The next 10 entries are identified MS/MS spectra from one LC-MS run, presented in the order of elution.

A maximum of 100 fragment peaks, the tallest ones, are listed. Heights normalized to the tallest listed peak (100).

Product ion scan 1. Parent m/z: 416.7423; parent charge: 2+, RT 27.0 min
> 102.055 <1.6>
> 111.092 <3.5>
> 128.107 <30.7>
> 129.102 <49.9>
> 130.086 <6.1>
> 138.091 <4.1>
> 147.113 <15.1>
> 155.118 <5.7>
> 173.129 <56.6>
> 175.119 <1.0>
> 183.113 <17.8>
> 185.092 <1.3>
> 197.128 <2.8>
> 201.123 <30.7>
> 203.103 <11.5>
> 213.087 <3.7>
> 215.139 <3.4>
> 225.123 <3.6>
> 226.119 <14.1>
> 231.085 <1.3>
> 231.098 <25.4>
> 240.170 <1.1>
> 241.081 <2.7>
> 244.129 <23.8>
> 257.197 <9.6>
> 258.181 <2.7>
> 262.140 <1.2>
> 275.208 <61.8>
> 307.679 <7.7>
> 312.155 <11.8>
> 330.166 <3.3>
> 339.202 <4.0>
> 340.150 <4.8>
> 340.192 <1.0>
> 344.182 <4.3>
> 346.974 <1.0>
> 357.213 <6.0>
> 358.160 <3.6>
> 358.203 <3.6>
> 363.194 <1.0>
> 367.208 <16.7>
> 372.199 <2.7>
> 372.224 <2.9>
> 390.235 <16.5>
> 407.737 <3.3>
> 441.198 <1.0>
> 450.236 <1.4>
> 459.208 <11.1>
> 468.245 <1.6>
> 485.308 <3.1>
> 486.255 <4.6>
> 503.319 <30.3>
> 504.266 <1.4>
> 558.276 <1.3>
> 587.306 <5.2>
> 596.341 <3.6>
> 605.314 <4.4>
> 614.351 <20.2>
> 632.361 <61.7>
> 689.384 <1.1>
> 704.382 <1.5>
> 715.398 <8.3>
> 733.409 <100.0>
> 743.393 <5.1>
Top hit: VTELDKK
Probability: 0.99
Modified residues: none | Error: -0.2 ppm | Intensity explained: 85% | Organism: Stylophora pistillata
What each peak is:
102.055: imm(E)
129.102: y1-H2O
130.086: y1-NH3
147.113: y1
173.129: a2
183.113: b2-H2O
201.123: b2
203.103: internal-TE-CO
213.087: internal-TE-H2O
231.098: internal-TE
244.129: internal-DK
257.197: y2-H2O
258.181: y2-NH3
275.208: y2
307.679: y5-H2O^2
312.155: b3-H2O
330.166: b3
340.150: internal-ELD-H2O
344.182: internal-TEL
357.213: internal-LDK
358.160: internal-ELD
358.203: y6-H2O^2
367.208: y6^2
372.224: y3-H2O
390.235: y3
407.737: prec-H2O^2
459.208: internal-TELD
485.308: y4-H2O
486.255: internal-ELDK
503.319: y4
558.276: b5
614.351: y5-H2O
632.361: y5
715.398: y6-H2O
733.409: y6

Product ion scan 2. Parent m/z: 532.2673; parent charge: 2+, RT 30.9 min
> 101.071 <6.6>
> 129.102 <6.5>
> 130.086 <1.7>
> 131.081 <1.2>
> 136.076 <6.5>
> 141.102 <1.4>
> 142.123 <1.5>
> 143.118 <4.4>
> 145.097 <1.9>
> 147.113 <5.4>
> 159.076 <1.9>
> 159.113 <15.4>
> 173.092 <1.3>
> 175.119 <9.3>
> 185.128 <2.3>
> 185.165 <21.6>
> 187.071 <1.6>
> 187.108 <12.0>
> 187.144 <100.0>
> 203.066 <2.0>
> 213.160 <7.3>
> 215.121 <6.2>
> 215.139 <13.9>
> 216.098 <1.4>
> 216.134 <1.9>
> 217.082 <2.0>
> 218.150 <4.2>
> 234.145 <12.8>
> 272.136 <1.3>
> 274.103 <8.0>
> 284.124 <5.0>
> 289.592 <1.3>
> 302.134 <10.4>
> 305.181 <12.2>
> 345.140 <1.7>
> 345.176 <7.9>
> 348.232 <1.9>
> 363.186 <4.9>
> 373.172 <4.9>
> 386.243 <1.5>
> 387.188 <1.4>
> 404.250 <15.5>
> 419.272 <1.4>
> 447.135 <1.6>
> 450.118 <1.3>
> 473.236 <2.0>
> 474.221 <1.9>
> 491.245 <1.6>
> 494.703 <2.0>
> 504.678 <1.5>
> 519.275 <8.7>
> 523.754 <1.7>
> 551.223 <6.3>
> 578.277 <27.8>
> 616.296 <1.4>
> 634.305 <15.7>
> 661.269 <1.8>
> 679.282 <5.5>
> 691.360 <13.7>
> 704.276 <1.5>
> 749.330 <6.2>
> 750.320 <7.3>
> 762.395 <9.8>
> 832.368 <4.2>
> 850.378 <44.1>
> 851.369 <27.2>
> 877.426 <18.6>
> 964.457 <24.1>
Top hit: VSN[+0.9840]AISQESK
Probability: 0.99
Modified residues: deamidation on N3 | Error: +0.7 ppm | Intensity explained: 36% | Organism: Stylophora pistillata
What each peak is:
101.071: imm(Q)
129.102: y1-H2O
130.086: y1-NH3
147.113: y1
159.113: a2
187.108: b2
216.134: y2-H2O
234.145: y2
274.103: internal-SN[+0.9840]A
284.124: b3-H2O
302.134: b3
345.140: internal-SQE
345.176: y3-H2O
363.186: y3
373.172: b4
387.188: internal-SN[+0.9840]AI
473.236: y4-H2O
474.221: y4-NH3
491.245: y4
523.754: prec-NH3^2
578.277: y5
691.360: y6
762.395: y7
877.426: y8
964.457: y9

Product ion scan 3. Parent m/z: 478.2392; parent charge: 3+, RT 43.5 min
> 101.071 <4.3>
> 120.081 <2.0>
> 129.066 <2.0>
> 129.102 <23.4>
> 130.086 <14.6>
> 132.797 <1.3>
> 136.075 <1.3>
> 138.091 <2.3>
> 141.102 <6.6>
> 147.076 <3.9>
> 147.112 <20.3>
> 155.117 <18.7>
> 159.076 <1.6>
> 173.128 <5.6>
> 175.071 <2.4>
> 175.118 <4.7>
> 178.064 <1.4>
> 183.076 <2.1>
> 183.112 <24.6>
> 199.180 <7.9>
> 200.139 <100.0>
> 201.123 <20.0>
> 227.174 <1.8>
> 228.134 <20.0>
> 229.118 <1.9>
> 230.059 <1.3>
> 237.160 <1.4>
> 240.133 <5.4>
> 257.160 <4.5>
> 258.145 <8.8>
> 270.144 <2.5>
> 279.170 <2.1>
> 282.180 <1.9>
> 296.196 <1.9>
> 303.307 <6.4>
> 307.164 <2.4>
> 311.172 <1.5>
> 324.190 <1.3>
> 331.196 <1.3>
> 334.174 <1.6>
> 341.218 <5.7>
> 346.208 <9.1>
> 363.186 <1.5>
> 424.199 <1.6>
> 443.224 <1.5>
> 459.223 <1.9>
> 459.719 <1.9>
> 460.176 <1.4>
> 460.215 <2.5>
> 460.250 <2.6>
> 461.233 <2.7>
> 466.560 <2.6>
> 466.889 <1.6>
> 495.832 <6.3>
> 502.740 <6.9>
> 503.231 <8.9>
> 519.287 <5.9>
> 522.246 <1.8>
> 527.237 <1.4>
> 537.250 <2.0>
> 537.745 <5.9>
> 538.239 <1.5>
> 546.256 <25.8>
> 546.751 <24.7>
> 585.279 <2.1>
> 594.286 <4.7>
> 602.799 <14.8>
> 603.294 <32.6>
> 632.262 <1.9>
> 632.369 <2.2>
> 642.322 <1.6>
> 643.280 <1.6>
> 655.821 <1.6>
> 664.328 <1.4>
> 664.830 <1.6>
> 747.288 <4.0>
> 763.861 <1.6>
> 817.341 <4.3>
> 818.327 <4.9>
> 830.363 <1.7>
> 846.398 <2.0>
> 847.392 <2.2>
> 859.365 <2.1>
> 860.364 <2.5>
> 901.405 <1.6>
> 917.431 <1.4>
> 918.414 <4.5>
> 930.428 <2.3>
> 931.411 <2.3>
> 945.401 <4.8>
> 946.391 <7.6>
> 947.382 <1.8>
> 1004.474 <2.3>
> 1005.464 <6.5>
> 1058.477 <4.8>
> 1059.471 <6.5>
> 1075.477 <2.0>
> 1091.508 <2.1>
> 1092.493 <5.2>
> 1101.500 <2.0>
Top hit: NLLSSAN[+0.9840]RDN[+0.9840]AQK
Probability: 0.95
Modified residues: deamidation on N7 and deamidation on N10 | Error: +0.3 ppm | Intensity explained: 64% | Organism: Stylophora pistillata
What each peak is:
101.071: imm(Q)
129.102: y1-H2O
130.086: y1-NH3
138.091: y2^2
147.076: internal-SS-CO
147.112: y1
159.076: internal-SA
173.128: internal-LS-CO
175.071: internal-SS
183.112: internal-LS-H2O
199.180: internal-LL-CO
200.139: a2
201.123: internal-LS
227.174: internal-LL
228.134: b2
257.160: y2-H2O
258.145: y2-NH3
324.190: b3-NH3
341.218: b3
346.208: y3
424.199: y7^2
443.224: y4-H2O
459.719: y8^2
461.233: y4
503.231: y9^2
537.745: y10-H2O^2
538.239: y10-NH3^2
546.751: y10^2
594.286: y11-H2O^2
603.294: y11^2
830.363: y7-NH3
847.392: y7
901.405: y8-NH3
918.414: y8
1005.464: y9
1075.477: y10-NH3
1092.493: y10

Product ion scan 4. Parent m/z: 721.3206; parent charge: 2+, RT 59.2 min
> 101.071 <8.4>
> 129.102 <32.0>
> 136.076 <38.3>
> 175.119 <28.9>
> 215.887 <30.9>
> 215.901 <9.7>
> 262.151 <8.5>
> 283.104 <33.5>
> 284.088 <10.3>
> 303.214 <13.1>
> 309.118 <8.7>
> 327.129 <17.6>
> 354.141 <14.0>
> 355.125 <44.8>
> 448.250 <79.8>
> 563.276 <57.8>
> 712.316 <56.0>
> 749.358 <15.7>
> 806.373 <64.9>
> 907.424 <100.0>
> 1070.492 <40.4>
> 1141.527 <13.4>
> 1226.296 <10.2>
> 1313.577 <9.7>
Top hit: QGN[+0.9840]AYTGWN[+0.9840]SVSR
Probability: 0.90
Modified residues: deamidation on N3 and deamidation on N9 | Error: -0.2 ppm | Intensity explained: 84% | Organism: Stylophora pistillata
What each peak is:
101.071: a1
136.076: imm(Y)
175.119: y1
262.151: y2
283.104: b3-H2O
284.088: b3-NH3
354.141: b4-H2O
355.125: b4-NH3
448.250: y4
563.276: y5
712.316: prec-H2O^2
749.358: y6
806.373: y7
907.424: y8
1070.492: y9
1141.527: y10
1313.577: y12

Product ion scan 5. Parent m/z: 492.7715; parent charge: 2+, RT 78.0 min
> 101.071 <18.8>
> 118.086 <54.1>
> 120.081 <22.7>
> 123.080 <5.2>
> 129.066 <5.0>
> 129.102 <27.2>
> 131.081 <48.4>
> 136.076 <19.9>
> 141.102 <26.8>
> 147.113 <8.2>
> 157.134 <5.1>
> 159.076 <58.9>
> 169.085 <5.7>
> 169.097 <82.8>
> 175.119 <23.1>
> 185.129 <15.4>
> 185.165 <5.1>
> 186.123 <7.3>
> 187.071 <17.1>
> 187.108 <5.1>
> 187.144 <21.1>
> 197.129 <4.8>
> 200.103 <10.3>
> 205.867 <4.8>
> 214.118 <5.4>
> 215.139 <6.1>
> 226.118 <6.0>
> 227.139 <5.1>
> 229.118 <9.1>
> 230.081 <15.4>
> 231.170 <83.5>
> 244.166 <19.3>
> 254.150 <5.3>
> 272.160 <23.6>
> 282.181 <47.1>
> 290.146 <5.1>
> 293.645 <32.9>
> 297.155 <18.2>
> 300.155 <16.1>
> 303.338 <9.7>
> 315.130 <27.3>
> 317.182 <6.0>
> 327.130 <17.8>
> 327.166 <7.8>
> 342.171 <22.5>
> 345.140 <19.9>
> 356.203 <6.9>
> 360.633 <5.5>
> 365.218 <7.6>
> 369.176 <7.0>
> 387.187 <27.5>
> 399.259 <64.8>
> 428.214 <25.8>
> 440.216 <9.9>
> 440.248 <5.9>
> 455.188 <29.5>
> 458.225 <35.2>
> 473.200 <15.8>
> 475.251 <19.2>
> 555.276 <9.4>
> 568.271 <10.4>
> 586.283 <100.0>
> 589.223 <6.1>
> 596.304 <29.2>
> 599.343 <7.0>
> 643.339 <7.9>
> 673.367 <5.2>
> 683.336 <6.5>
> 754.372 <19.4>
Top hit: SAIDAQPALV
Probability: 0.99
Modified residues: none | Error: -0.3 ppm | Intensity explained: 66% | Organism: Stylophora pistillata
What each peak is:
101.071: imm(Q)
118.086: y1
131.081: a2
141.102: internal-PA-CO
157.134: internal-AI-CO
159.076: b2
169.097: internal-PA
185.129: internal-AI
187.071: internal-DA
200.103: internal-AQ
226.118: internal-QP
229.118: internal-ID
231.170: y2
244.166: a3
254.150: b3-H2O
272.160: b3
282.181: internal-PAL
297.155: internal-AQP
300.155: internal-AID
315.130: internal-DAQ
369.176: b4-H2O
387.187: b4
399.259: y4
428.214: internal-IDAQ
440.216: b5-H2O
458.225: b5
568.271: b6-H2O
586.283: b6
683.336: b7
754.372: b8

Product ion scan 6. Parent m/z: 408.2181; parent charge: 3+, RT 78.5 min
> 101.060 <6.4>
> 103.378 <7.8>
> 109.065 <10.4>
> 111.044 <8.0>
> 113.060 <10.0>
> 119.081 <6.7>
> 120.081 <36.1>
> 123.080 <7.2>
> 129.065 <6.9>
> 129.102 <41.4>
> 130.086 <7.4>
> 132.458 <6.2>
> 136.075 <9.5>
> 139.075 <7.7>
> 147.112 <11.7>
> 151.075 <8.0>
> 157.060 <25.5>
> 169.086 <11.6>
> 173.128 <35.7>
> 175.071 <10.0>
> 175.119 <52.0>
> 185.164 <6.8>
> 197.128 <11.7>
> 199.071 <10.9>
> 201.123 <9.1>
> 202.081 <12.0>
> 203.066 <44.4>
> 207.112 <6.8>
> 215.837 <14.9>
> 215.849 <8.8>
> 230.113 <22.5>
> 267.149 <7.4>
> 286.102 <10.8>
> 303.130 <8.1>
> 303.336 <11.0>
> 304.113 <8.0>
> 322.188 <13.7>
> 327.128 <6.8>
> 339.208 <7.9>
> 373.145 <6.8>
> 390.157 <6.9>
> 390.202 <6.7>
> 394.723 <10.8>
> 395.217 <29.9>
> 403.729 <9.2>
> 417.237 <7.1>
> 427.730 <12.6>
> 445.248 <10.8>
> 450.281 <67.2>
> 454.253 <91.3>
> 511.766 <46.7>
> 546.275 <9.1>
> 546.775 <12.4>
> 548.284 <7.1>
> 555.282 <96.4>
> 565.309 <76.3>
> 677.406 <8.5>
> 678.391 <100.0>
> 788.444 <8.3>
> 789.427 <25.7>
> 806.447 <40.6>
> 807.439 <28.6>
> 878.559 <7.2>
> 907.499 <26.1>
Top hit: ISN[+0.9840]TQLN[+0.9840]KFR
Probability: 0.99
Modified residues: deamidation on N3 and deamidation on N7 | Error: -2.4 ppm | Intensity explained: 69%
What each peak is:
120.081: imm(F)
173.128: a2
175.071: internal-SN[+0.9840]-CO
175.119: y1
201.123: b2
203.066: internal-SN[+0.9840]
230.113: internal-TQ
286.102: internal-SN[+0.9840]T-H2O
304.113: internal-SN[+0.9840]T
322.188: y2
395.217: y6-NH3^2
403.729: y6^2
445.248: y7-H2O^2
450.281: y3
454.253: y7^2
511.766: y8^2
546.275: y9-H2O^2
546.775: y9-NH3^2
548.284: y4-NH3
555.282: y9^2
565.309: y4
678.391: y5
789.427: y6-NH3
806.447: y6
907.499: y7

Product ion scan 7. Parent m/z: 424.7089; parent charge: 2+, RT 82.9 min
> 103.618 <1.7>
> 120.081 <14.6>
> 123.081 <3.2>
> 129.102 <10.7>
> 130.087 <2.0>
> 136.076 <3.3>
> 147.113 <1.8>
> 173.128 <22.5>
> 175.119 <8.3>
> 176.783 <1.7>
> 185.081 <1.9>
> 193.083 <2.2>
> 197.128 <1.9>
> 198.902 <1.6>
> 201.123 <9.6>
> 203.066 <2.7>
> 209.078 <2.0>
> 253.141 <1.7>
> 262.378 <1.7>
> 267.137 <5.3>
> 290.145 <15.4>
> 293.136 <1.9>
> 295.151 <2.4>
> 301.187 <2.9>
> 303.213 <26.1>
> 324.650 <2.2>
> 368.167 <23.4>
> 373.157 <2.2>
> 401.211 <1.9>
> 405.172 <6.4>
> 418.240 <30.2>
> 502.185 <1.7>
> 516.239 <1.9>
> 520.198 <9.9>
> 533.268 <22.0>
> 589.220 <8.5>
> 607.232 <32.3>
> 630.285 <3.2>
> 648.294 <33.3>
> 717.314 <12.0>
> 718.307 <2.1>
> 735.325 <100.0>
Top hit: ISDDDRK
Probability: 0.99
Modified residues: none | Error: -0.4 ppm | Intensity explained: 71%
What each peak is:
129.102: y1-H2O
130.087: y1-NH3
147.113: y1
173.128: a2
201.123: b2
203.066: internal-SD
267.137: y4^2
303.213: y2
324.650: y5^2
368.167: y6^2
401.211: y3-NH3
418.240: y3
502.185: internal-DDDR
516.239: y4-NH3
533.268: y4
630.285: y5-H2O
648.294: y5
717.314: y6-H2O
735.325: y6

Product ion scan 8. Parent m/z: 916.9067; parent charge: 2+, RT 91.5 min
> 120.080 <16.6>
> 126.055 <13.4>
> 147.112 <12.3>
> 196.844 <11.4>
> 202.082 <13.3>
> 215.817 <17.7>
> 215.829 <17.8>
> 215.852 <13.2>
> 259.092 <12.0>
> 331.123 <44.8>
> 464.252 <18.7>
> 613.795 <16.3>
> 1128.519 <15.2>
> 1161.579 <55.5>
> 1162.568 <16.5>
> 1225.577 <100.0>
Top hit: SNEEFPESDGYLGLM[+15.9949]K with an M+1 precursor
Probability: 0.90
Modified residues: oxidation on M15 | Intensity explained: 73% | Organism: Stylophora pistillata
What each peak is:
120.080: imm(F)
147.112: y1
202.082: b2
259.092: internal-EE
331.123: b3
464.252: y4
1128.519: y10
1161.579: y11-CH4SO
1225.577: y11

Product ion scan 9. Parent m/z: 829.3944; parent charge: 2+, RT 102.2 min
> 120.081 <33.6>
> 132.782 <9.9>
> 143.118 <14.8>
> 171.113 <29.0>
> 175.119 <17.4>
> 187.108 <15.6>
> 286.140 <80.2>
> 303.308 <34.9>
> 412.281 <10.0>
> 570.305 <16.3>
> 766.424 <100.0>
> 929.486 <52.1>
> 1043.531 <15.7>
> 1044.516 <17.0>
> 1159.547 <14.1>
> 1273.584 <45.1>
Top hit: VADVNDN[+0.9840]YPVFFTR
Probability: 0.95
Modified residues: deamidation on N7 | Error: -2.5 ppm | Intensity explained: 83%
What each peak is:
120.081: imm(F)
143.118: a2
171.113: b2
175.119: y1
286.140: b3
570.305: y4
766.424: y6
929.486: y7
1044.516: y8
1159.547: y9
1273.584: y10

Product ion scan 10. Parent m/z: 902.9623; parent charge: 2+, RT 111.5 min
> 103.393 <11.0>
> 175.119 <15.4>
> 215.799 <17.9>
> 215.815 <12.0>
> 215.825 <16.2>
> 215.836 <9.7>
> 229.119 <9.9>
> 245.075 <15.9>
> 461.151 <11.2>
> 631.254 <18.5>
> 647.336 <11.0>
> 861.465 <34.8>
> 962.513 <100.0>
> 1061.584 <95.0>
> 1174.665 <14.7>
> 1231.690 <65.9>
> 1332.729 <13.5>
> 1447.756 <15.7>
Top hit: IDQ[+0.9840]DTGLVTTLETLER
Probability: 0.90
Modified residues: deamidation on Q3 | Error: -0.1 ppm | Intensity explained: 86% | Organism: Stylophora pistillata
What each peak is:
175.119: y1
229.119: b2
245.075: internal-DQ[+0.9840]
461.151: internal-DQ[+0.9840]DT
631.254: b6
647.336: y5
861.465: y7
962.513: y8
1061.584: y9
1174.665: y10
1231.690: y11
1332.729: y12
1447.756: y13

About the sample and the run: Organism(s): Stylophora pistillata. Bleached skeletal powder cross-linked with BS3 (5 or 10 mM), decalcified in 0.5 M EDTA into soluble and insoluble fractions, SDS-PAGE stacked, in-gel trypsin digestion; C18 reversed-phase LC-MS/MS on Q Exactive HF, cross-link search. Recorded for this sample: material: skeleton (cleaned skeletal powder); treatment: BS3 cross-linking; extract: EDTA-soluble skeletal organic matrix. The protein sample was treated with trypsin for digestion. The peptides were measured on Q Exactive HF.